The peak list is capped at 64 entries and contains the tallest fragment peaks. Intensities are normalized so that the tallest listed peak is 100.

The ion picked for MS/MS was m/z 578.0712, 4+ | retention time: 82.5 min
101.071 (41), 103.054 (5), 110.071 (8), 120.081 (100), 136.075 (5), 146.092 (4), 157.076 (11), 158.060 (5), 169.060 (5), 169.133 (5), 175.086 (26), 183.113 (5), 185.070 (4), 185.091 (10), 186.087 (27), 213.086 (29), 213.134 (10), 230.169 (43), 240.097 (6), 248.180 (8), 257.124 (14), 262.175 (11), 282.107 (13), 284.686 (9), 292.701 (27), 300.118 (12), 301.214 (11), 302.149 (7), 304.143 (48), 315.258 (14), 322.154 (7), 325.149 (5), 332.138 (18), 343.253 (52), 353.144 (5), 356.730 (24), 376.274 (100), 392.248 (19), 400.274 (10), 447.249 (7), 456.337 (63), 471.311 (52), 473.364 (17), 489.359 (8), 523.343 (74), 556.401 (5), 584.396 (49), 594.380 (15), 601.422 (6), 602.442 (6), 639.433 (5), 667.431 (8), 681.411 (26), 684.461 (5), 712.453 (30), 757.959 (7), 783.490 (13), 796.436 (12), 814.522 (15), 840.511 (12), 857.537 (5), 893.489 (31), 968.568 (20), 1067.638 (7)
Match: [+229.1629]-IIQQAGQVWFPDSAYK[+229.1629]
ID confidence: very high
Modified residues: a TMT 6/10/11-plex tag on the N-terminus and a TMT 6/10/11-plex tag on K16
Formula: C103[13C]8H167N23[15N]2O28
Monoisotopic mass: 2308.2621 Da
Backbone bonds with an ion: 9 of 15
From protein: Acetyl-CoA carboxylase 2 (Acacb, E9Q4Z2)
Position in protein: 2111-2126
Taxon: Mus musculus
Residues whose order the peaks leave open: W9-Y15
Ion assignments: {"376.274": "y1+", "343.253": "b1+", "456.337": "b2+", "584.396": "b3+", "712.453": "b4+", "783.490": "b5+", "840.511": "b6+", "968.568": "b7+", "1067.638": "b8+", "315.258": "a1+", "556.401": "a3+", "684.461": "a4+", "257.124": "internal QAG", "282.107": "internal PDS-H2O", "300.118": "internal PDS", "101.071": "imm. Q", "120.081": "imm. F", "136.075": "imm. Y", "230.169": "whole tag"}

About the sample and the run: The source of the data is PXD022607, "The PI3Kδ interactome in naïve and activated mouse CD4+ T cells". The specimen is from Mus musculus. Conditions of this sample: material: CD4+ T cell blasts; extract: streptavidin affinity purification; mixed: p110δ-AviTag vs control pull-down, unstimulated vs TCR-stimulated. Protease: trypsin. Instrument: Q Exactive Plus (fragmentation by HCD).